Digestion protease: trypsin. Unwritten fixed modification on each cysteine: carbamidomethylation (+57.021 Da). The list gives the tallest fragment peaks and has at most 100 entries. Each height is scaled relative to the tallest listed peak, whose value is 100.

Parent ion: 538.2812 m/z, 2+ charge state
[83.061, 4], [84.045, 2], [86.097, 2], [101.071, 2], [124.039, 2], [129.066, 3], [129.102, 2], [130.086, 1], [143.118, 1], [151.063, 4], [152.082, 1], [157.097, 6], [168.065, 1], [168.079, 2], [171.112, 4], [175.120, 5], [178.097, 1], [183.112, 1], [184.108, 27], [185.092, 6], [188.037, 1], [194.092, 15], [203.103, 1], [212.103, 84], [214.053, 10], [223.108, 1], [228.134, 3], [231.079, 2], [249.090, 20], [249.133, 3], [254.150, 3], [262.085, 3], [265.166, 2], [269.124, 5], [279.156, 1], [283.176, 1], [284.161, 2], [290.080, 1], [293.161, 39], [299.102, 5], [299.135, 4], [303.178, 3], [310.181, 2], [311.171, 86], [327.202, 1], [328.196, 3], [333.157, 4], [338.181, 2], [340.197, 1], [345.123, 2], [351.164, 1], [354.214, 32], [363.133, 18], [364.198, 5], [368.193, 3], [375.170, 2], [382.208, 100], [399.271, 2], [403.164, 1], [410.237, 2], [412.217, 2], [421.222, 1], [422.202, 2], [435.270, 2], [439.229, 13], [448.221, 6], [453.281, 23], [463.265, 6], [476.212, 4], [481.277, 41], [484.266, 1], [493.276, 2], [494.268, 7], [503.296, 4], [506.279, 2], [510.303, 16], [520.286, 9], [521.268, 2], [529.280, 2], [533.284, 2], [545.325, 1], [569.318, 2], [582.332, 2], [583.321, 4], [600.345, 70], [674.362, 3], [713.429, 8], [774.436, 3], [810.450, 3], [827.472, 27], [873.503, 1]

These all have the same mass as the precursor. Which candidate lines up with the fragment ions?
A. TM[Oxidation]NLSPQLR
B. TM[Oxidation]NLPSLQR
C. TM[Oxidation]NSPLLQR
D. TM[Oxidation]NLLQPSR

TM[Oxidation]NLPSLQR, candidate B. How many b and y ions match? 7 for A, 9 for B, 6 for C and 7 for D.

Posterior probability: 0.99
Annotation:
600.345	y5
827.472	y7
249.090	b2
363.133	b3
713.429	y6
185.092	b2-CH4SO
448.221	a4
175.120	y1
299.135	b3-CH4SO
583.321	y5-NH3
476.212	b4
503.296	y4
810.450	y7-NH3
303.178	y2
375.170	int(M[Oxidation]NL)
345.123	b3-H2O
86.097	L/I immonium
412.217	b4-CH4SO
582.332	y5-H2O
231.079	b2-H2O
101.071	Q immonium
506.279	prec-CH4SO 2+
84.045	Q-NH3 immonium
529.280	prec-H2O 2+